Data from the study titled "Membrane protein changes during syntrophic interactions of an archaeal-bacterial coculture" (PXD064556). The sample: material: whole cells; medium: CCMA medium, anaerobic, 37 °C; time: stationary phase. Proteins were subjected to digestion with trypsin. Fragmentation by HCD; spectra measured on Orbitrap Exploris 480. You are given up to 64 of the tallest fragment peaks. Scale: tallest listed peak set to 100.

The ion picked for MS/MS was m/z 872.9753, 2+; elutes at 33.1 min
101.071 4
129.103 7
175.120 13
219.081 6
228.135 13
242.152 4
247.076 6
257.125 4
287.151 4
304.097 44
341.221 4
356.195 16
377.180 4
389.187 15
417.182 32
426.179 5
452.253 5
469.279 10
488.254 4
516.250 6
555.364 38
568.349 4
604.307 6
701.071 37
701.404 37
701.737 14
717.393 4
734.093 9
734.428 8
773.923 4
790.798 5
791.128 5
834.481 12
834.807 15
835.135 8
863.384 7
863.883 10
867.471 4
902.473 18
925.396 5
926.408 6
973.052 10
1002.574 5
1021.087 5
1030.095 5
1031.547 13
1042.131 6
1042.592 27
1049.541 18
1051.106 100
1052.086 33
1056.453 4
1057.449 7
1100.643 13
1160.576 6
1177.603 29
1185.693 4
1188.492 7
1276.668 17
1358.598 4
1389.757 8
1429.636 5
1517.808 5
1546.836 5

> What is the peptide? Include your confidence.
1. VQQLVQFGQINLSDR (confident)

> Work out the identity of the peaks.
101.071: immonium Q
175.120: y1
228.135: b2
341.221: int. QLV
356.195: b3
377.180: y3
452.253: b4-NH3
469.279: b4
568.349: b5
604.307: y5
717.393: y6
902.473: y8
1049.541: y9
1160.576: y10-NH3
1177.603: y10
1276.668: y11
1389.757: y12
1517.808: y13
Likely interfering peptide: DMGLVPGAEVEVVGRAPLRDPVALR [z=3] - b2 247.076, b3 304.097, b4 417.182, b5 516.250, y5 555.364